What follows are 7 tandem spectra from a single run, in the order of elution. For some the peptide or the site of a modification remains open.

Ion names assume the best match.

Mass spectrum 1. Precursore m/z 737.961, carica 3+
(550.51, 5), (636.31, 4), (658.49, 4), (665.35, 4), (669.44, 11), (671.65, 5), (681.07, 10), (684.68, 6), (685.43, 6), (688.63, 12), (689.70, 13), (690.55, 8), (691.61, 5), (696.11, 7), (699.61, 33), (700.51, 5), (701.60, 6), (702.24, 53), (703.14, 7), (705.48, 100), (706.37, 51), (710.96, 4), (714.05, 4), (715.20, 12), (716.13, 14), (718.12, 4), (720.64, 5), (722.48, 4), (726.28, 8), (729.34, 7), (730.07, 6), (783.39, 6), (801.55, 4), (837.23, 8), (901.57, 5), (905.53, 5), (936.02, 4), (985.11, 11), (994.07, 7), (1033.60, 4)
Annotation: nothing assigned
Top hit: not identified

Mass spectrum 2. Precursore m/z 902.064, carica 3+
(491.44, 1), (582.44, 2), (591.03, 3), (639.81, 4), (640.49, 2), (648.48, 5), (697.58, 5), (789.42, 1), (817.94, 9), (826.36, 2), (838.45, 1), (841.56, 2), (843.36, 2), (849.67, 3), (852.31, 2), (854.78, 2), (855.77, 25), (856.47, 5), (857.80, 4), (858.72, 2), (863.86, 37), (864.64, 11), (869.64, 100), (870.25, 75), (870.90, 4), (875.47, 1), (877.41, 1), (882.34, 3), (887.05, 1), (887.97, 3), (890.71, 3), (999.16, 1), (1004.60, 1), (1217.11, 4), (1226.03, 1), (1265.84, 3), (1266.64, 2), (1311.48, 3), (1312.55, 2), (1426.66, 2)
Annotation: 639.81 [y10^2]; 697.58 [y11^2 +D]; 1311.48 [b11]; 1426.66 [b12 +D]; 1265.84 [b21^2]; 591.03 [y10-H3PO4^2]; 648.48 [y11-H3PO4^2]; 869.64 [prec-H3PO4^3]; 1312.55 [b11 M+1]
Top hit: SHPRPAEEYEDDAERRS(ph)PTPER (prob. 45%); or SHPRPAEEYEDDAERRSPT(ph)PER (prob. 15%)

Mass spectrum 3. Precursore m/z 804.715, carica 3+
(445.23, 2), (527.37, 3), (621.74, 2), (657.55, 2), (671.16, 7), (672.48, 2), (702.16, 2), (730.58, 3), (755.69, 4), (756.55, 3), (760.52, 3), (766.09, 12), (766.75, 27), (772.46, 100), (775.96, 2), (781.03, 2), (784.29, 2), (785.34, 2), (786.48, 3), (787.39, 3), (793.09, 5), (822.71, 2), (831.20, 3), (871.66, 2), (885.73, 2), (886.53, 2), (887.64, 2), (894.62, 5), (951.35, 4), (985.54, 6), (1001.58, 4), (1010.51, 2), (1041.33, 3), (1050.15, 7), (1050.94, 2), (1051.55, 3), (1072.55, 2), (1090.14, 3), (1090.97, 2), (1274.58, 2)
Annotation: 445.23 [y5]; 786.48 [y8 +DLI]; 887.64 [y9 +T]; 1001.58 [y10 +N]; 1072.55 [y11 +A]; 1274.58 [y13 +SD]; 702.16 [y14^2 +K]; 730.58 [y15^2 +G]; 766.09 [y16^2 +A]; 894.62 [y18^2 +QE]; 1010.51 [b9]; 871.66 [b16^2]; 985.54 [y20-H3PO4^2]; 1050.15 [y21-H3PO4^2]; 527.37 [b5-H3PO4]; 784.29 [b7-H3PO4]; 621.74 [b12-H3PO4^2]; 657.55 [b13-H3PO4^2]; 822.71 [b16-H3PO4^2]; 772.46 [prec-H3PO4^3]
Top hit: SKES(ph)LQEAGKSDANTDLIGGSPK (prob. 85%); or S(ph)KESLQEAGKSDANTDLIGGSPK (prob. 10%)
Bonds covered: 11 of 22

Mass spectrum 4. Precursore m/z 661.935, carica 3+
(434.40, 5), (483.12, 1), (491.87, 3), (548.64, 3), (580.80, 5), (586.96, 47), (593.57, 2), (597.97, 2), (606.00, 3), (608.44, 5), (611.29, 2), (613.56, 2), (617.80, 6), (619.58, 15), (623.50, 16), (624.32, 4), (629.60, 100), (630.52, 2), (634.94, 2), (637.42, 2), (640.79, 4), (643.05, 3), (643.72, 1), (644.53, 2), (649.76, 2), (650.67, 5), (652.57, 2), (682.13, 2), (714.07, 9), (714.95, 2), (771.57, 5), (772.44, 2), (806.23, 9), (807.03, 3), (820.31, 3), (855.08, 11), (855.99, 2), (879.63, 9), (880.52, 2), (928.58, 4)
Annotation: 434.40 [y7^2]; 491.87 [y8^2 +D]; 606.00 [y10^2 +DI]; 714.07 [y12^2 +SE]; 771.57 [y13^2 +D]; 855.08 [y14^2 +S(ph)]; 928.58 [y15^2 +F]; 619.58 [y15^3]; 806.23 [y14-H3PO4^2]; 879.63 [y15-H3PO4^2]; 586.96 [y15-H3PO4^3]; 629.60 [prec-H3PO4^3]
Top hit: GAFS(ph)DSEDIDHHSLM(ox)AR (prob. 95%)
Bonds covered: 7 of 16

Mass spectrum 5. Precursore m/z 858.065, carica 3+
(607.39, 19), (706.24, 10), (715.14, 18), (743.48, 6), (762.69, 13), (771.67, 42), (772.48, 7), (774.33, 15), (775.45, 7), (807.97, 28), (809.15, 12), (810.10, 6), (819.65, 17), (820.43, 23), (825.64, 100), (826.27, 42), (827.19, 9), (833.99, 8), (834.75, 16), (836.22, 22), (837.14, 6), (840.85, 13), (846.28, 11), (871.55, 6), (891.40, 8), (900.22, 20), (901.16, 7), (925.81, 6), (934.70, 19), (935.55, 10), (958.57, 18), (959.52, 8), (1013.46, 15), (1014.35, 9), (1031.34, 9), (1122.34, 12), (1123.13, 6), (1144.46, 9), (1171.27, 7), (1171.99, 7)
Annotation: 774.33 [y6]; 1031.34 [y8 +EQ]; 1144.46 [y9 +I]; 807.97 [y14^2]; 743.48 [b7]; 871.55 [b8 +Q]; 958.57 [b9 +S]; 715.14 [b14^2]; 771.67 [b15^2 +I]; 836.22 [b16^2 +E]; 900.22 [b17^2 +Q]; 1171.27 [b21^2]; 1013.46 [y8-H2O]; 762.69 [b15-H2O^2]; 934.70 [b18-H3PO4^2]; 607.39 [y5 or b12^2]; 1122.34 [b21-H3PO4^2 or y20^2]; 825.64 [prec-H3PO4^3]; 775.45 [y6 M+1]; 959.52 [b9 M+1]; 1014.35 [y8-H2O M+1]
Top hit: TARPFGIQSPGTSQIEQS(ph)PMM(ox)GR (prob. 45%); or TARPFGIQSPGTSQIEQS(ph)PM(ox)MGR (prob. 40%)

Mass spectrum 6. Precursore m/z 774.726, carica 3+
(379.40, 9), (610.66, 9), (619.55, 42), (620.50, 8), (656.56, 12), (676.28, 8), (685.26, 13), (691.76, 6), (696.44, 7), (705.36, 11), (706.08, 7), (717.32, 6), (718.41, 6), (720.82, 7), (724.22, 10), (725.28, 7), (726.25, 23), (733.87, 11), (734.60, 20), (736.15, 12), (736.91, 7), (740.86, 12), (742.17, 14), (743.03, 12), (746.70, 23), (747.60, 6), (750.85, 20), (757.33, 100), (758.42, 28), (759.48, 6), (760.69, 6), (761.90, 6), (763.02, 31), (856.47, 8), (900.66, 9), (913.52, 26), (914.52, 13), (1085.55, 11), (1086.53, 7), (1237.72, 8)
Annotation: 757.33 [y6]; 379.40 [y6^2]; 856.47 [y7 +V]; 913.52 [y8 +G]; 1237.72 [y12]; 619.55 [y12^2]; 676.28 [y13^2 +L]; 763.02 [y15^2 +SS]; 900.66 [y18^2 +FGA]; 1085.55 [b10]; 705.36 [b14^2]; 733.87 [b15^2 +G]; 656.56 [b14-H3PO4^2]; 696.44 [b14-H2O^2]; 685.26 [b15-H3PO4^2]; 734.60 [b16-H3PO4^2]; 742.17 [prec-H3PO4^3]; 758.42 [y6 M+1]; 914.52 [y8 M+1]; 1086.53 [b10 M+1]
Top hit: KQS(ph)VFGASSLPAGVGVPEQLDR (prob. 40%); or KQSVFGAS(ph)SLPAGVGVPEQLDR (prob. 30%); or KQSVFGASS(ph)LPAGVGVPEQLDR (prob. 20%)

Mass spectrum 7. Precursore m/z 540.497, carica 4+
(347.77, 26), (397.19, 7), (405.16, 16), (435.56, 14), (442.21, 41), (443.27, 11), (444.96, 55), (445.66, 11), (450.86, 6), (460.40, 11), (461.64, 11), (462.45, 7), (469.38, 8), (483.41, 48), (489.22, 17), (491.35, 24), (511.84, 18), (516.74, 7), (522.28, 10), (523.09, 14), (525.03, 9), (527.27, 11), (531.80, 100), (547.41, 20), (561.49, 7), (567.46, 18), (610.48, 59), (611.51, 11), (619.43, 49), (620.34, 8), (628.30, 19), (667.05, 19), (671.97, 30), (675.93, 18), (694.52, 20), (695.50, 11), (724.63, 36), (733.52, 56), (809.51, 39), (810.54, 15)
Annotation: 460.40 [y4]; 547.41 [y5 +S]; 694.52 [y6 +F]; 347.77 [y6^2]; 809.51 [y7 +D]; 619.43 [b11^2]; 675.93 [b12^2 +L]; 733.52 [b13^2 +D]; 671.97 [b18^3]; 442.21 [b4-H3PO4]; 522.28 [b4-H2O]; 491.35 [b9-H3PO4^2]; 667.05 [b12-H2O^2]; 397.19 [a3]; 567.46 [b15^3 or y11-H2O^2]; 443.27 [b4-H3PO4 M+1]; 695.50 [y6 M+1]
Top hit: RTS(ph)DSHEDAGTLDFSSLLK (prob. 40%); or RTSDS(ph)HEDAGTLDFSSLLK (prob. 30%); or RT(ph)SDSHEDAGTLDFSSLLK (prob. 15%); or RTSDSHEDAGT(ph)LDFSSLLK (prob. 10%)

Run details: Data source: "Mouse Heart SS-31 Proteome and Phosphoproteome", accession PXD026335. The sample material stems from Mus musculus. Recorded for this sample: material: heart; extract: phosphopeptide enrichment (Fe-IMAC); method: LTQ Orbitrap Velos, CID ion trap MS/MS. The protease here was trypsin. Fragmentation technique: CID. The fragment scans are low resolution (about ±0.5 m/z).